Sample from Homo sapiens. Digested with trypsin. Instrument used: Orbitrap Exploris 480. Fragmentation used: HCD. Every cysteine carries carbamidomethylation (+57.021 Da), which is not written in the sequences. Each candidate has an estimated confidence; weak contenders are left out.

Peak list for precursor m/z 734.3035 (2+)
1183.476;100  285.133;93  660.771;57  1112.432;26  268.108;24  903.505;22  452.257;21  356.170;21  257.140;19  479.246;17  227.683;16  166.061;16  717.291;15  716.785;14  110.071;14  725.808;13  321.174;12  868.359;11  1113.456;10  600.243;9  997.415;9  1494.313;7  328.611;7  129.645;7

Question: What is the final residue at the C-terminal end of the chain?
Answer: K = lysine.

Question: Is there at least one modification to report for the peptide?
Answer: No reportable modification.

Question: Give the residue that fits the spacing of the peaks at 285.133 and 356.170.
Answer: The residue matching the gap of 71.037 is alanine (A), residue mass 71.037.

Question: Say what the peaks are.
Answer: 110.071 = immonium H, 257.140 = a2, 285.133 = b2, 321.174 = y3, 356.170 = b3, 479.246 = y5, 600.243 = b5, 660.771 = y12 2+, 725.808 = prec-NH3 2+, 868.359 = y8, 997.415 = y9, 1112.432 = y10, 1183.476 = y11

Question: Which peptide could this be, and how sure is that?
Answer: FHADEEMEGTSSK
Estimated confidence: 99%

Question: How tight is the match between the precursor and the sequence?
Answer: Referenced to the computed m/z of 734.3065, the error is -4.0 ppm.

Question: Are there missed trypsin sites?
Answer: No missed cleavages.

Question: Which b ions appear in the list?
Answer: b2, b3 and b5.